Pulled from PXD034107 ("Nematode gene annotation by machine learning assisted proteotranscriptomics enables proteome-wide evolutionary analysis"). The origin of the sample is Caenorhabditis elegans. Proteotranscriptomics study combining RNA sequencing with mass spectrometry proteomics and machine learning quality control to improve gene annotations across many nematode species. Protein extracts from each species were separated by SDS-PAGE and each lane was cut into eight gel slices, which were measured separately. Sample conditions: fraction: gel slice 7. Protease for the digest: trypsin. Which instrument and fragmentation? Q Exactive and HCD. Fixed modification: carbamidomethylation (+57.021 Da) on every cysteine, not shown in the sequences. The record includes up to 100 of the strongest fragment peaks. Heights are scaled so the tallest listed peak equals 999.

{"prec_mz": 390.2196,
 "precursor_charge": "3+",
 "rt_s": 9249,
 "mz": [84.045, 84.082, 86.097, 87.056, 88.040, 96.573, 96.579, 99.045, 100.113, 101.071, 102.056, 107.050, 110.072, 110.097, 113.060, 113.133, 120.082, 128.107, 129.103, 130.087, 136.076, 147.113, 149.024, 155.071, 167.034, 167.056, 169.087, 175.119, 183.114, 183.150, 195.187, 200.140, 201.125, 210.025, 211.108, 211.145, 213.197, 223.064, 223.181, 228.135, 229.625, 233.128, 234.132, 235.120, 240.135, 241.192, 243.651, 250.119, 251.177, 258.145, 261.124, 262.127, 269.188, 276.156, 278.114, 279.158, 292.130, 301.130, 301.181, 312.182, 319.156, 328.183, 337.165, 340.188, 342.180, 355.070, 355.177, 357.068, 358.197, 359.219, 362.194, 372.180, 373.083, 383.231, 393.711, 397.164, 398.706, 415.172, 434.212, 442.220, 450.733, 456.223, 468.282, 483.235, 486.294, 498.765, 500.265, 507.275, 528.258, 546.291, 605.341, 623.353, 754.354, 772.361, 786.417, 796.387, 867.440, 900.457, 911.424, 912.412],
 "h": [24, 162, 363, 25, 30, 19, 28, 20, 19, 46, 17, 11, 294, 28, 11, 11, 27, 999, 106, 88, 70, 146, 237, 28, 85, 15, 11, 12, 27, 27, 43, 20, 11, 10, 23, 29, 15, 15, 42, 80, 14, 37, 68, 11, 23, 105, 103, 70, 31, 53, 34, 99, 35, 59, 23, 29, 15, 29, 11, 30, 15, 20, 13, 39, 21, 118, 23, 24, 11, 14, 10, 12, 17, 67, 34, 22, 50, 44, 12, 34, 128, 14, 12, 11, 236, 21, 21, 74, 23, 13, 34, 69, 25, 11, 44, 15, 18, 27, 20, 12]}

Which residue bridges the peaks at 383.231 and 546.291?
Here the gap is 163.060, a match for tyrosine (Y) with its residue mass of 163.063.

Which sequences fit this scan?
(ac)-LLNYHPLEK (0.90)

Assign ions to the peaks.
E-H2O immonium (84.045), K-NH3 immonium (84.082), L/I immonium (86.097), N immonium (87.056), E immonium (102.056), H immonium (110.072), a1 (128.107), y1-H2O (129.103), y1-NH3 (130.087), Y immonium (136.076), y1 (147.113), int. PL-CO (183.150), int. LN-CO (200.140), int. PL (211.145), int. LN (228.135), int. HP (235.120), a2 (241.192), y4^2 (243.651), int. NY-CO (250.119), b2-H2O (251.177), y2-H2O (258.145), b2 (269.188), y2 (276.156), int. NY (278.114), int. YH (301.130), y5^2 (312.182), int. PLE (340.188), b5^2 (342.180), b3 (383.231), y6^2 (393.711), int. NYH (415.172), y7-NH3^2 (442.220), y7^2 (450.733), y4-H2O (468.282), y4 (486.294), y8-NH3^2 (498.765), y8^2 (507.275), int. LNYH (528.258), b4 (546.291), y5-H2O (605.341), y5 (623.353), y6 (786.417), y7 (900.457)

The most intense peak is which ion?
For m/z 128.107, the assignment is a1: the first residue (L), charge 1+, minus CO.

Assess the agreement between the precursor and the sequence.
Theory gives m/z 390.2169; the error is then +7.0 ppm.

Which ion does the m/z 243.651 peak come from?
m/z 243.651: y4^2, the last 4 residues (PLEK), charge 2+.